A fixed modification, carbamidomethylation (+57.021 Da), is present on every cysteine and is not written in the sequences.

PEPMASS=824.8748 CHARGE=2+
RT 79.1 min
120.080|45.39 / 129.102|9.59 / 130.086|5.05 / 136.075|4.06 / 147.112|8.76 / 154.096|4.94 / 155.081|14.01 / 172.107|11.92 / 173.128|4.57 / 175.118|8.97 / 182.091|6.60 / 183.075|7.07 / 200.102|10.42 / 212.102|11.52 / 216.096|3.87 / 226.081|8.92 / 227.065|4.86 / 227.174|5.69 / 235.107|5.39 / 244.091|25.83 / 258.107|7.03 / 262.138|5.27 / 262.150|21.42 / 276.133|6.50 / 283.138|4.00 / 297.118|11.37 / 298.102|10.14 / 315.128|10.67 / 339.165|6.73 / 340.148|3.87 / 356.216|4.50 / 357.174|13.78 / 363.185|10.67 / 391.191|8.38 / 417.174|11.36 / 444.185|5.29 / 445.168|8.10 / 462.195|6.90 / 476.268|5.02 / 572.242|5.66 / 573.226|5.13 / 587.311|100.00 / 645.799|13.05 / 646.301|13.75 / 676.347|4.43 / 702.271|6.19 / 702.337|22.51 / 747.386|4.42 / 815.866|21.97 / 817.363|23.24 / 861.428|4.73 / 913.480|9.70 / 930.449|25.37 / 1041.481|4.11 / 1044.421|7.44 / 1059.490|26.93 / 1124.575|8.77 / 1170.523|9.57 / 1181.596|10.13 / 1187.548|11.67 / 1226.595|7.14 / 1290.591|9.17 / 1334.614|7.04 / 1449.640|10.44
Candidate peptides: {"QADFQELDDPVESR": "99%"}
PTMs: none | Chemical formula: C69H105N19O28 | Calculated monoisotopic mass: 1647.7376 Da | Error: -1.6 ppm | Intensity explained: 64% | Protein: Calpain-2 catalytic subunit (CAPN2, A0A671TFU1) | Species: Sparus aurata | Observed mass: 1647.735 Da | Order taken from the database: Q1-A2, P10-V11
Peaks accounted for: {"Imm-F": 120.08, "a2": 172.11, "y1": 175.12, "b2-H2O": 182.09, "b2-NH3": 183.08, "b2": 200.10, "internal-QE": 258.11, "y2": 262.15, "internal-FQ": 276.13, "b3-H2O": 297.12, "b3-NH3": 298.10, "b3": 315.13, "y3": 391.19, "b4-H2O": 444.19, "b4-NH3": 445.17, "b4": 462.20, "b5-H2O": 572.24, "b5-NH3": 573.23, "y5": 587.31, "b6-NH3": 702.27, "y6": 702.34, "prec-H2O++": 815.87, "y7": 817.36, "y8": 930.45, "y9-H2O": 1041.48, "b9-H2O": 1044.42, "y9": 1059.49, "y10-NH3": 1170.52, "y10": 1187.55, "y11": 1334.61, "y12": 1449.64}
Probable second peptide in the scan: QDLPNAM(ox)NAAEITDK [z=2] - y1 147.11, b2 244.09, y2 262.14, b3 357.17, y3 363.19, y4 476.27, y6 676.35, y7 747.39, y8 861.43, y12 1290.59

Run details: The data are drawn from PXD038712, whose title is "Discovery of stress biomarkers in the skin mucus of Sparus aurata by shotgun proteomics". The sample was obtained from Sparus aurata. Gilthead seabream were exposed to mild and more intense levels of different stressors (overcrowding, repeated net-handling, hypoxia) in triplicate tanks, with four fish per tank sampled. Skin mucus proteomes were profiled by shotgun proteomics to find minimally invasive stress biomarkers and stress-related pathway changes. Recorded for this sample: material: skin mucus; treatment: hypoxia. The digesting enzyme was trypsin. Mass spectrometer used: Q Exactive.